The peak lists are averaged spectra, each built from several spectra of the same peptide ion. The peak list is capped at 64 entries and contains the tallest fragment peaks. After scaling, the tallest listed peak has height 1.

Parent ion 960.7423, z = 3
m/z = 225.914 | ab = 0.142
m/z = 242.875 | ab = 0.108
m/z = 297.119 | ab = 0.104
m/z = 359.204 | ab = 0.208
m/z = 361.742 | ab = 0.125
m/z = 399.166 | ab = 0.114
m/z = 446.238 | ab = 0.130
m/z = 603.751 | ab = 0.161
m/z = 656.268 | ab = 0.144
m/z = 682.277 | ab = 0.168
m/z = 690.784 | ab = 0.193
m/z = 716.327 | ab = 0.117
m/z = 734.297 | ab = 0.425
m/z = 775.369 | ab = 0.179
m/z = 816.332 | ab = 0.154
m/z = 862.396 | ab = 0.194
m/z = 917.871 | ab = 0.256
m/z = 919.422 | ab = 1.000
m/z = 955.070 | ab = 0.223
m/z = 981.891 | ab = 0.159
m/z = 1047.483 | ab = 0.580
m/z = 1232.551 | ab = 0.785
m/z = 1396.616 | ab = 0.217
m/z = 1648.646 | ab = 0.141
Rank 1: SSSHGQHGSGSSQSSSYGQQGSGSGQSPSR
Conf.: 0.90
PTMs: none; Calculated mass: 2879.2051 Da; Explained intensity: 77%; Bond coverage: 9 of 29
Fragment assignments: 359.20 y3, 446.24 y4, 775.37 y8, 862.40 y9, 919.42 y10, 1047.48 y11, 1232.55 y13, 399.17 b4, 656.27 b14++, 1648.65 b17, 603.75 b13-H2O++, 690.78 b15-H2O++, 734.30 b16-H2O++, 816.33 b17-NH3++, 955.07 p-NH3+++

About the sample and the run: The biological source of the sample is Escherichia coli. Precursors were fragmented using HCD.